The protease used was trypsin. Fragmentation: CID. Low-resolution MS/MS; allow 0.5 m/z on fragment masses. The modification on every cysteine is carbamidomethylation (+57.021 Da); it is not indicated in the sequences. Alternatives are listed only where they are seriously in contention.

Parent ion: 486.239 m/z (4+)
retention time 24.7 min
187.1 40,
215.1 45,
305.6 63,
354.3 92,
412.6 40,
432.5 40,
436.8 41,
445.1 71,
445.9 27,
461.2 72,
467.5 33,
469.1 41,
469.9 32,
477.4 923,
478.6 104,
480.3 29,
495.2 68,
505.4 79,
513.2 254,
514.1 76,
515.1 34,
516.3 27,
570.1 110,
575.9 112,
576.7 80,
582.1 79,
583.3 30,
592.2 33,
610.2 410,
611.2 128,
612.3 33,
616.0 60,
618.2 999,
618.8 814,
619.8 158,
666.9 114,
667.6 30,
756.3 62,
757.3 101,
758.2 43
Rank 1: TPQADPPPEDEHIPKDR
Confidence: fairly high, 90%
Runners-up: -
Chemical formula: C83H128N24O30
Theoretical neutral mass: 1940.9228 Da
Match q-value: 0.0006
Stretches of unproven order: T1-D5, D10-R17
What each peak is:
mz,ion
354.3,b7++
477.4,y12+++
495.2,b5-H2O
505.4,y8++
513.2,b5
514.1,b5 M+1
570.1,y9++
592.2,b6-H2O
610.2,b6
611.2,b6 M+1
618.2,y10++
666.9,y11++